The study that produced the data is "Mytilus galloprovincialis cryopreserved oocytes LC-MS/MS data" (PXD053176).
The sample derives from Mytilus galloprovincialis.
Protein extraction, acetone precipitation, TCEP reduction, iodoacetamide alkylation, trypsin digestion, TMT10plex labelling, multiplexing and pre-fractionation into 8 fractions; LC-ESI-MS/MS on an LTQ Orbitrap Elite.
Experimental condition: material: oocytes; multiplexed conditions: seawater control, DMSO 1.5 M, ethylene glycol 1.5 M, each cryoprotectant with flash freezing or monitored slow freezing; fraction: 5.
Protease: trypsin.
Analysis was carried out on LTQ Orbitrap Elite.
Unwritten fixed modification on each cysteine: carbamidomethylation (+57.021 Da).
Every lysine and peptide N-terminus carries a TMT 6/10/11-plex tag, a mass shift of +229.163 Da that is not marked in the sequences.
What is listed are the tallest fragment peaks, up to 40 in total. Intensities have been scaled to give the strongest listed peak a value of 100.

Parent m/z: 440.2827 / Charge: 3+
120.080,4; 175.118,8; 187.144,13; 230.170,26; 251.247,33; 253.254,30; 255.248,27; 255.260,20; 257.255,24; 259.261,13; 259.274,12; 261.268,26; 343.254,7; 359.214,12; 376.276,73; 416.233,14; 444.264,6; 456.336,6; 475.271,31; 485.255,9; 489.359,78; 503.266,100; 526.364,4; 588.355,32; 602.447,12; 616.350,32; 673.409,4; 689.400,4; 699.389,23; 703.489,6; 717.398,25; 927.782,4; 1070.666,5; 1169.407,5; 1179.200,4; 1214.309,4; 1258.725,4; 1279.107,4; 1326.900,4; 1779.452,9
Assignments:
376.276 y(1)
489.359 y(2)
602.447 y(3)
703.489 y(4)
359.214 b(1)
416.233 b(2)
503.266 b(3)
616.350 b(4)
717.398 b(5)
485.255 b(3)-H2O
699.389 b(5)-H2O
475.271 a(3)
588.355 a(4)
689.400 a(5)
230.170 cleaved tag
Candidate: EGSITIIK
Certainty: firm
Formula: C54[13C]8H109N11[15N]2O17; Theoretical neutral mass: 1317.8273 Da; Precursor mass error: -0.8 ppm; From protein: Hemicentin (MGAL_10B047027, A0A8B6FU41); Organism: Mytilus galloprovincialis